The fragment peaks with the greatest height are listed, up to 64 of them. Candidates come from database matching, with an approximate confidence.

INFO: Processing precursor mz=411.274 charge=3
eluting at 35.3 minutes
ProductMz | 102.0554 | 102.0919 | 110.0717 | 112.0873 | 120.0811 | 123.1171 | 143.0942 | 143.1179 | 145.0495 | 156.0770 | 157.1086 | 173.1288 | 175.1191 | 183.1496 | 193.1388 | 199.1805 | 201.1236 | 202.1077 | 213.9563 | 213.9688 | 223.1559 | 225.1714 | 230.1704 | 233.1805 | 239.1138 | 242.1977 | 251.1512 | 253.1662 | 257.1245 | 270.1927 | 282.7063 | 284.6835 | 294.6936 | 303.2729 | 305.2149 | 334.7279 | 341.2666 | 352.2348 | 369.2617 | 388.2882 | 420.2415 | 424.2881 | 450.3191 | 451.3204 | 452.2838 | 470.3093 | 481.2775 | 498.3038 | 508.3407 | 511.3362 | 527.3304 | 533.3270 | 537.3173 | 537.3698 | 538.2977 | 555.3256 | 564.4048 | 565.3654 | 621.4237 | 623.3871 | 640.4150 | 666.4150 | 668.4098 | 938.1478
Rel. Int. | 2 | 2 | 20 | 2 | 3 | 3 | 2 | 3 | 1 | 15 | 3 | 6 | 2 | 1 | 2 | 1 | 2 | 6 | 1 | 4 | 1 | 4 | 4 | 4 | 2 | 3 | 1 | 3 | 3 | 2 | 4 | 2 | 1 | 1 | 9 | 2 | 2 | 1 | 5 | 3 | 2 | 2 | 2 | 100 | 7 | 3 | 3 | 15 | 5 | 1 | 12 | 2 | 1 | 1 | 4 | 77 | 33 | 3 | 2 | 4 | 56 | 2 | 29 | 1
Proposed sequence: RIVEGILK[TMTpro]
Confidence: 0.99
Mods: a TMTpro tag on K8; Molecular formula: C50[13C]7H103N13[15N]2O14; Calculated mass: 1230.7984 Da; Bond coverage: 6 of 7; Protein: Elongin-B (ELOB, Q15370); Location: 29-36; Taxon: Homo sapiens
Peak labels: imm(E) (102.0554), imm(R-17) (112.0873), a2 (242.1977), b2-17 (253.1662), b2 (270.1927), y2(2+) (282.7063), cleaved tag (305.2149), a3 (341.2666), b3-17 (352.2348), b3 (369.2617), y1 (451.3204), a4 (470.3093), b4-17 (481.2775), b4 (498.3038), a5 (527.3304), b5-18 (537.3173), b5-17 (538.2977), b5 (555.3256), y2 (564.4048), a6 (640.4150), b6 (668.4098)

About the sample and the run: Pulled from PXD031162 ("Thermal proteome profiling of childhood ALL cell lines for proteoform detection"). Biological source: Homo sapiens. Recorded for this sample: material: cells; health: childhood B cell precursor acute lymphoblastic leukemia; extract: soluble protein after heat treatment; fraction: 55. Digestion protease: trypsin. The instrument in this experiment was Q Exactive HF; ions were fragmented by HCD.